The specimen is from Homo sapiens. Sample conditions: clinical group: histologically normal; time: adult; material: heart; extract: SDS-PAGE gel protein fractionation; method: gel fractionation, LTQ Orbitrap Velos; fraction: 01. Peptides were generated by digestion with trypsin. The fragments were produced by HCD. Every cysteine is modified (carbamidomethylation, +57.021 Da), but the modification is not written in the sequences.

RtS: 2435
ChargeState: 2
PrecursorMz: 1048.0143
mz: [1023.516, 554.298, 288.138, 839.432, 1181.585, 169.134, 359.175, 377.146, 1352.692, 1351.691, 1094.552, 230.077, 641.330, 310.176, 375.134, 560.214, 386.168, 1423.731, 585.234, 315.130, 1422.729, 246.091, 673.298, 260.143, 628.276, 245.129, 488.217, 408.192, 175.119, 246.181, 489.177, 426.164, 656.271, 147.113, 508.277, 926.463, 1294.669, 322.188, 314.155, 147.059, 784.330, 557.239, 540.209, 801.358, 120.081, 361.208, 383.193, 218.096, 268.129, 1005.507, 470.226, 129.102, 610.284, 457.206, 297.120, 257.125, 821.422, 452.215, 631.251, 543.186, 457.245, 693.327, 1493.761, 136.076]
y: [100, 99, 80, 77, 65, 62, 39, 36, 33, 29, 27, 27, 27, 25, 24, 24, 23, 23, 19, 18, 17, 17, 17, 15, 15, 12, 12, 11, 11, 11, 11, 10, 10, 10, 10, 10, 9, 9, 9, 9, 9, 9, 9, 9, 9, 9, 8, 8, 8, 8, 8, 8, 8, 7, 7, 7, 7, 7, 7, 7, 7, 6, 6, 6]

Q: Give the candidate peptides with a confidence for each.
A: (carb)-IMAENAAGISAPSPTSPFYK, 99%

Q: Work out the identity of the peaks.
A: y(9) = 1023.516 | y(4) = 554.298 | b(2) = 288.138 | y(7) = 839.432 | y(11) = 1181.585 | b(3) = 359.175 | y(13) isotope = 1352.692 | y(13) = 1351.691 | y(10) = 1094.552 | y(5) = 641.330 | y(2) = 310.176 | int(AENA) = 386.168 | y(14) isotope = 1423.731 | b(5)-NH3 = 585.234 | int(AEN) = 315.130 | y(14) = 1422.729 | b(6) = 673.298 | a(2) = 260.143 | int(PF) = 245.129 | b(4) = 488.217 | int(PFY) = 408.192 | b(6)-NH3 = 656.271 | y(1) = 147.113 | y(8) = 926.463 | y(12) = 1294.669 | b(8)-NH3 = 784.330 | b(8) = 801.358 | F immonium = 120.081 | int(PSPT) = 383.193 | y(9)-H2O = 1005.507 | int(PSPTS) = 470.226 | a(1) = 129.102 | int(AEN-H2O) = 297.120 | int(NAA) = 257.125 | y(7)-H2O = 821.422 | y(3) = 457.245 | int(PTSPFY) = 693.327 | y(15) = 1493.761 | Y immonium = 136.076

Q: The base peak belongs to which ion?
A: m/z 1023.516, ion y(9), the last 9 residues (PSPTSPFYK), charge 1+.